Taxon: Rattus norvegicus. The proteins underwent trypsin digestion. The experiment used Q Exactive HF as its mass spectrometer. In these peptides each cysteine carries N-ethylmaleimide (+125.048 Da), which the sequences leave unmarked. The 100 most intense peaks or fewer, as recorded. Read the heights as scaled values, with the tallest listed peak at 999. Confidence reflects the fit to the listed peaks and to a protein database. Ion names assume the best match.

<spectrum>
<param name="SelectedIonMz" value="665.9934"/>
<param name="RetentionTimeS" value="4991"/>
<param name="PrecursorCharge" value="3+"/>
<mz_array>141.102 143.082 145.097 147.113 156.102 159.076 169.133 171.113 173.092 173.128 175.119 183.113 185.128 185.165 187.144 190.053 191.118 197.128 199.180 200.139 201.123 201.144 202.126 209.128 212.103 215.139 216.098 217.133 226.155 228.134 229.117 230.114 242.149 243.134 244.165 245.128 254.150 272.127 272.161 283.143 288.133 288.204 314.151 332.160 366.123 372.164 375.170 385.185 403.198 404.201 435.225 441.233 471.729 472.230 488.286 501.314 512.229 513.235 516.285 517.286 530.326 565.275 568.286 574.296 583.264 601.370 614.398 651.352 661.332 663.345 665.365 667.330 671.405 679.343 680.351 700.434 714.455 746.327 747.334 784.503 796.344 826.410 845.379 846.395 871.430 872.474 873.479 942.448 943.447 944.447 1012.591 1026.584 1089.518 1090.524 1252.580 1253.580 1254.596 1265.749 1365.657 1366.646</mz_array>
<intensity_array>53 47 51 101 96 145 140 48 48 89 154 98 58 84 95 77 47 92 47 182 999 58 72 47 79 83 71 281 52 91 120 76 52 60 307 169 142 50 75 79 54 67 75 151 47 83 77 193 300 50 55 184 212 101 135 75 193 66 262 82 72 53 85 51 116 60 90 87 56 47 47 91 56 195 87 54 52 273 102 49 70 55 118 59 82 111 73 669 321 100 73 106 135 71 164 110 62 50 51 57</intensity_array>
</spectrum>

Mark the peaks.
- 147.11: y1
- 375.17: y2
- 512.23: y3
- 583.26: y4
- 746.33: y5
- 942.45: y7
- 471.73: y7++
- 1089.52: y8
- 1252.58: y9
- 1365.66: y10
- 229.12: b2
- 201.12: a2
- 254.15: internal-SAI-H2O
- 272.16: internal-SAI
- 314.15: internal-PFS-H2O
- 332.16: internal-PFS
- 372.16: internal-YAH
- 403.20: internal-PFSA
- 435.23: internal-SAIY
- 568.29: internal-PVYAH
- 679.34: internal-PFSAIY
- 796.34: internal-PVYAHC
- 202.13: a2 isotope
- 404.20: internal-PFSA isotope
- 472.23: y7++ isotope
- 513.24: y3 isotope
- 680.35: internal-PFSAIY isotope
- 747.33: y5 isotope
- 943.45: y7 isotope
- 944.45: y7 2nd isotope
- 1090.52: y8 isotope
- 1253.58: y9 isotope

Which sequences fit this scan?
{"DIPFSAIYFPVYAHCK": "firm, 99%"}

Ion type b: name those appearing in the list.
b2.

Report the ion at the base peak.
Peak m/z 201.123 -> a2: the first 2 residues (DI), charge 1+, minus CO.